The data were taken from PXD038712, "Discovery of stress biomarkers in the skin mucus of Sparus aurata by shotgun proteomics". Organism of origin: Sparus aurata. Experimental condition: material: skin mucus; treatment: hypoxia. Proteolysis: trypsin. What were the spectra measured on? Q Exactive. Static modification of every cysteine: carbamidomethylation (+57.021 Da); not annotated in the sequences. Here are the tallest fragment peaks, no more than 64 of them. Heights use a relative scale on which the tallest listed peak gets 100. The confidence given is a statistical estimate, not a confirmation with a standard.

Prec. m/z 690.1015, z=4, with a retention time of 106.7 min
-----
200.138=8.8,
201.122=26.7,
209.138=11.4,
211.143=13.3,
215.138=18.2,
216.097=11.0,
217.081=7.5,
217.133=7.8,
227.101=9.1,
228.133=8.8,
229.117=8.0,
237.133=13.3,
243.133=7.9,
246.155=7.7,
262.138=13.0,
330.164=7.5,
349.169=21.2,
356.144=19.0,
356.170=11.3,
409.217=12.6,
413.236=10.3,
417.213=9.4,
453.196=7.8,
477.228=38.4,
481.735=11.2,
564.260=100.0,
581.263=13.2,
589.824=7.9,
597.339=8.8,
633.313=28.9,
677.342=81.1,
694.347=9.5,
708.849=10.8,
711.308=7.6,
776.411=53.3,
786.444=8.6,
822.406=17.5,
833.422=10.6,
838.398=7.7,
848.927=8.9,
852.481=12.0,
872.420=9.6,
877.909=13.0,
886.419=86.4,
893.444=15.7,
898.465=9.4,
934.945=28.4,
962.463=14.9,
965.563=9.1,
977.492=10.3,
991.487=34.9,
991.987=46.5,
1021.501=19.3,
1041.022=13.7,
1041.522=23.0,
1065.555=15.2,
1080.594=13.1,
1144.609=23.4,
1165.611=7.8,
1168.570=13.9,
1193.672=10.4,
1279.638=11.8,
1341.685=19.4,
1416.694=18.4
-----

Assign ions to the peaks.
262.138 is y2 +DK; 349.169 is y3 +S; 477.228 is y5 +GA; 564.260 is y6 +S; 677.342 is y7 +L; 776.411 is y8 +V; 1341.685 is y13; 848.927 is y16^2 +AFH; 898.465 is y17^2 +V; 211.143 is b2 +LP; 833.422 is b9; 417.213 is b9^2; 962.463 is b10 +E; 481.735 is b10^2; 1279.638 is b13 +VAF; 1416.694 is b14 +H; 708.849 is b14^2; 886.419 is b17^2 +PEE; 934.945 is b18^2 +P; 991.487 is b19^2 +I; 1041.022 is b20^2 +V; 694.347 is b20^3; 1168.570 is y23-17^2; 877.909 is b17-17^2; 201.122 is internal-LS; 216.097 is internal-AGS; 227.101 is internal-PE; 229.117 is internal-EV; 356.144 is internal-PEE; 356.170 is internal-AFH; 453.196 is internal-PEEP; 991.987 is b19^2 isotope; 1041.522 is b20^2 isotope

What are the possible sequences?
LPGHAGSVNEVAFHPEEPIVLSGASDK
P(correct): 0.99

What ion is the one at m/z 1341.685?
m/z 1341.685 represents y13, namely the last 13 residues (PEEPIVLSGASDK), charge 1+.

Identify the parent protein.
U5 small nuclear ribonucleoprotein 40 kDa protein (SNRNP40, A0A671UBZ8), residues 313 to 339.

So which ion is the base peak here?
m/z 564.260 is assigned as y6, that is, the last 6 residues (SGASDK), charge 1+.

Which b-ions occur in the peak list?
b2, b9, b10, b13, b14, b17, b18, b19 and b20.